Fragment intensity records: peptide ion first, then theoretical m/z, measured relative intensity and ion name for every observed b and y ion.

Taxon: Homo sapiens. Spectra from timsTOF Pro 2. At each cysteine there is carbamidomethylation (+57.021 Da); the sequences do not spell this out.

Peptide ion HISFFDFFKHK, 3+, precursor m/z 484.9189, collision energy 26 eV
353.705 100 y5++
412.267 76 y3+
485.251 72 b4+
559.335 50 y4+
585.293 97 b9++
601.803 40 y9++
632.319 36 b5+
706.404 50 y5+
821.430 59 y6+
968.499 86 y7+
1202.599 7 y9+

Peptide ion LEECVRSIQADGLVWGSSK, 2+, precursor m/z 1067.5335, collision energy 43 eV
321.177 77 y3+
378.198 78 y4+
564.278 92 y5+
663.346 28 y6+
833.452 76 y8+
1019.516 39 y10+
1115.551 59 b9+
1186.589 100 b10+
1260.658 35 y12+
1301.615 25 b11+
1471.721 14 b13+
1570.789 31 b14+

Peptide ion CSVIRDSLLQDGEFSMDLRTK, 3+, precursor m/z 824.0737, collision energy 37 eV
382.210 48 y6++
404.262 22 y3+
409.695 29 b7++
425.726 23 y7++
460.222 20 b4+
466.237 56 b8++
499.260 62 y8++
517.346 40 y4+
522.779 56 b9++
563.782 51 y9++
586.808 49 b10++
592.292 56 y10++
616.324 26 b5+
632.373 100 y5+
644.322 41 b11++
649.806 6 y11++
672.832 36 b12++
713.835 34 y12++
731.350 24 b6+
737.354 71 b13++
763.413 59 y6+
770.377 29 y13++
810.888 65 b14++
818.383 33 b7+
826.919 8 y14++
850.445 42 y7+
854.404 23 b15++
870.435 44 y15++
931.467 17 b8+
977.438 33 b17++
997.514 71 y8+
1005.999 34 y17++
1044.551 30 b9+
1062.541 39 y18++
1112.030 21 b19++
1126.556 3 y9+
1162.554 26 b20++
1172.609 33 b10+
1183.578 28 y10+
1287.636 7 b11+
1298.604 8 y11+
1344.658 19 b12+
1426.663 22 y12+
1473.700 14 b13+
1620.769 20 b14+

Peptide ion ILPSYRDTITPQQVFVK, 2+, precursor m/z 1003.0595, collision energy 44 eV
492.318 56 y4+
748.435 40 y6+
845.452 93 b7+
845.488 77 y7+
946.499 56 b8+
946.536 54 y8+
1059.583 100 b9+
1160.631 45 b10+

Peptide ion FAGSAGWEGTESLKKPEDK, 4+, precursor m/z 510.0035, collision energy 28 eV
276.134 50 b3+
363.166 35 b4+
391.182 50 y3+
434.203 39 b5+
472.774 43 y8++
488.235 79 y4+
491.225 76 b6+
537.295 51 y9++
587.819 47 y10++
616.330 69 y5+
677.304 26 b7+
680.851 100 y12++
744.425 52 y6+
773.891 59 y13++
802.402 45 y14++
837.920 31 y15++
863.368 28 b9+
909.947 41 y17++
944.541 50 y8+
1073.584 19 y9+
1231.653 40 y11+
1360.695 11 y12+

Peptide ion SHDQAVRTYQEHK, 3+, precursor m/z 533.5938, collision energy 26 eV
225.098 71 b2+
284.172 79 y2+
340.125 49 b3+
468.184 49 b4+
630.328 59 y10++
658.305 100 b11++
687.842 87 y11++
726.834 75 b12++
1131.591 25 y9+
1315.603 28 b11+

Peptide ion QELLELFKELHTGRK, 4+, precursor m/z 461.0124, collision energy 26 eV
299.675 74 y5++
356.217 6 y6++
360.235 52 y3+
461.283 33 y4+
484.785 42 y8++
558.320 72 y9++
598.342 100 y5+
614.862 61 y10++
679.383 55 y11++
711.426 56 y6+
735.925 69 y12++
840.469 53 y7+
968.564 41 y8+

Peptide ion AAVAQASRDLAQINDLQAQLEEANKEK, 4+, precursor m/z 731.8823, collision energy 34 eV
441.246 40 b5+
492.267 85 b10++
527.786 84 b11++
580.301 100 y10++
589.330 96 y5+
591.815 87 b12++
599.315 49 b7+
644.331 60 y11++
718.373 30 y6+
762.892 63 b15++
815.408 40 y14++
847.416 15 y7+
870.443 29 b9+
871.950 75 y15++
960.500 20 y8+
971.497 41 y17++
1054.564 7 b11+
1088.558 62 y9+
1287.654 23 y11+

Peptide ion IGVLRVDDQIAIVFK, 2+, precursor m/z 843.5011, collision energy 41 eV
294.181 67 y2+
393.250 90 y3+
577.371 100 y5+
818.513 62 y7+
868.489 63 b8+
996.547 39 b9+
1109.631 39 b10+
1180.668 39 b11+
1293.753 49 b12+
1303.737 39 y11+
1539.889 64 b14+

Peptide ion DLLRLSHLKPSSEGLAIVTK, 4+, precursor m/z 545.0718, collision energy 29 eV
248.160 25 y2+
322.721 75 y6++
342.202 74 b3+
347.229 60 y3+
460.313 86 y4+
474.785 64 b8++
498.303 45 b4+
531.350 63 y5+
538.832 92 b9++
551.311 25 y11++
615.359 73 y12++
644.434 26 y6+
671.901 87 y13++
698.420 41 b6+
701.456 99 y7+
738.912 75 b13++
740.430 63 y14++
767.423 46 b14++
823.965 100 b15++
830.498 53 y8+
835.478 43 b7+
859.483 36 b16++
917.530 51 y9+
948.562 30 b8+
965.560 59 b18++
1076.657 23 b9+
1101.615 40 y11+

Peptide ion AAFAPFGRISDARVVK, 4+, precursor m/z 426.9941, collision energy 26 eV
290.150 73 b3+
550.830 52 y10++
572.388 63 y5+
624.365 100 y11++
672.891 59 y12++
774.447 12 y7+

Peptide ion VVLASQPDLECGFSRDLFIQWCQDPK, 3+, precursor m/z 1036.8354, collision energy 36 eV
312.228 85 b3+
383.265 56 b4+
598.356 53 b6+
647.282 97 y5+
810.436 69 b8+
833.361 57 y6+
944.467 100 b17++
961.420 43 y7+
1052.562 18 b10+
1074.504 97 y8+
1074.543 63 b19++
1256.075 48 y20++
1320.104 80 y21++
1399.139 94 y23++